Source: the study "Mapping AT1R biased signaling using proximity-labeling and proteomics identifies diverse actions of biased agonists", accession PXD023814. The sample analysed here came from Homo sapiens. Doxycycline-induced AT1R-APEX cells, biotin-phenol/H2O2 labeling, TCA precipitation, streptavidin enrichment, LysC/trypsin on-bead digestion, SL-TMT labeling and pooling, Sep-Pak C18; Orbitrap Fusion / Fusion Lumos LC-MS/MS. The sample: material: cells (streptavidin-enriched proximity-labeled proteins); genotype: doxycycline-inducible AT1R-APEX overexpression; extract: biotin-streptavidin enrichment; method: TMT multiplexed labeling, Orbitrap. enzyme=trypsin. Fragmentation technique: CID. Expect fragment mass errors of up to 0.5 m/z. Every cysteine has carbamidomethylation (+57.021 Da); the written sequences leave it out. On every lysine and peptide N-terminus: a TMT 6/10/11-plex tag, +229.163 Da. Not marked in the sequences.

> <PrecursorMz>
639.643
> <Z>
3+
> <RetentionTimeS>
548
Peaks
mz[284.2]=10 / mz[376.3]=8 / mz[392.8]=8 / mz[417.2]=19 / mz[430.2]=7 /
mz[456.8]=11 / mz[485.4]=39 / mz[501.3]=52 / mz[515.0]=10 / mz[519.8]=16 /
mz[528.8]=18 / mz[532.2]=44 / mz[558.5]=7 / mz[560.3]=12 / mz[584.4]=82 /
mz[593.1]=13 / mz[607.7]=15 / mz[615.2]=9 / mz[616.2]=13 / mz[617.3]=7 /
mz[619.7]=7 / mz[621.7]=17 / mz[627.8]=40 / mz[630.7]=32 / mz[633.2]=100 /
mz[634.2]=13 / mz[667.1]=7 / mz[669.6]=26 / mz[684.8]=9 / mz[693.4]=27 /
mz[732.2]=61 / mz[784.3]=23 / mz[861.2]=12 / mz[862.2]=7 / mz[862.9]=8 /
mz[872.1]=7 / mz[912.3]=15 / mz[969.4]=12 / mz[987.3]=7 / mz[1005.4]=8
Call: AEAPADQGSEVTDNQR
Confidence: 0.99
Chemical formula: C74[13C]4H126N23[15N]O32; Precursor neutral mass: 1915.907 Da
Annotation: 392.8 b6^2+; 417.2 y3; 430.2 b2; 456.8 b7^2+; 485.4 b8^2+; 501.3 b3; 519.8 b9-H2O^2+; 528.8 b9^2+; 532.2 y4; 584.4 b10-H2O^2+; 593.1 b10^2+; 615.2 y5-H2O; 633.2 y5; 634.2 y5 isotope; 693.4 b12^2+; 732.2 y6; 784.3 b6; 861.2 y7; 862.2 y7 isotope; 862.9 b15-H2O^2+; 872.1 b15^2+; 912.3 b7; 969.4 b8; 1005.4 y9